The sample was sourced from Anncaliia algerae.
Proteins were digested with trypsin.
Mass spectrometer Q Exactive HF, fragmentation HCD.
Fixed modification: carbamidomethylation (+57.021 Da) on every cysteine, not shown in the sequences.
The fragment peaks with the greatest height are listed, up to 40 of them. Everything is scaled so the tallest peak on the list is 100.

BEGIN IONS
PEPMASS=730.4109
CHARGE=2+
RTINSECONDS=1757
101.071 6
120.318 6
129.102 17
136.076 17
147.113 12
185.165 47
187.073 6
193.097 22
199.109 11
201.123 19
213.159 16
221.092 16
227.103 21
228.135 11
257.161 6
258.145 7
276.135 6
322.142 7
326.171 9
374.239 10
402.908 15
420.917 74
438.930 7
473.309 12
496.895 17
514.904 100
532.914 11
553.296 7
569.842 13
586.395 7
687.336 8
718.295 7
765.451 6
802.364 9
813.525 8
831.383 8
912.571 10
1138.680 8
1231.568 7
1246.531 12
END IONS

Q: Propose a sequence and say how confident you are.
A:
1. GYTPEVNLIVVQK, near certain

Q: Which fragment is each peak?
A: immonium Q at 101.071; y1-H2O at 129.102; immonium Y at 136.076; y1 at 147.113; a2 at 193.097; b2 at 221.092; y2-H2O at 257.161; y2-NH3 at 258.145; b3 at 322.142; internal-PEV at 326.171; y3 at 374.239; y4 at 473.309; internal-PEVNL at 553.296; y10++ at 569.842; y5 at 586.395; y7 at 813.525; y8 at 912.571; y10 at 1138.680